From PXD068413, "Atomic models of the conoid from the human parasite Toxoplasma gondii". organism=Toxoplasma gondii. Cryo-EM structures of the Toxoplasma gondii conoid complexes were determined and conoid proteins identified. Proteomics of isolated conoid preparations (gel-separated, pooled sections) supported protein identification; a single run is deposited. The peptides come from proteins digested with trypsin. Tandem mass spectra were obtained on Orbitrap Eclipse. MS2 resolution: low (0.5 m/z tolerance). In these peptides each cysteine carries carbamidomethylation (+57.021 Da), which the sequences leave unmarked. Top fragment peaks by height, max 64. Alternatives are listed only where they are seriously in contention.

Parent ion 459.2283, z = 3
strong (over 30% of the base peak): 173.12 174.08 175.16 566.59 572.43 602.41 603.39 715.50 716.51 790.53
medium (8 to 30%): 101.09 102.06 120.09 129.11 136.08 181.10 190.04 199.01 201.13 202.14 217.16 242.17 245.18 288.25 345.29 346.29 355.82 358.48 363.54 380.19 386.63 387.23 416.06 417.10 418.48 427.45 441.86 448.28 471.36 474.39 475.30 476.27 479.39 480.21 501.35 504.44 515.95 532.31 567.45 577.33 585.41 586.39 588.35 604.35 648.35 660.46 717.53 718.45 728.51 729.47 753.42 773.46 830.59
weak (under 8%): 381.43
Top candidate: DETAEGIKDLER
Reliability: confident, 99%
Mods: none; Molecular formula: C56H94N16O24; Intensity explained: 33%; Bond coverage: 7 of 11; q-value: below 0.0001; Source protein: Putative syntaxin 6 (TGRH88_057140, A0A7J6JSJ9); Taxon: Toxoplasma gondii; Precursor neutral mass: 1374.663 Da; Order not fixed by the main ion series: D1-E2, A4-E5, D9-E11
Peak labels: y1 = 175.16; y4 = 532.31; y5 = 660.46; y6 = 773.46; y7 = 830.59; y7 2+ = 416.06; y9 2+ = 515.95; y10 2+ = 566.59; b2 = 245.18; b6 = 603.39; b7 = 716.51; a2 = 217.16; b6 isotope = 604.35; b7 isotope = 717.53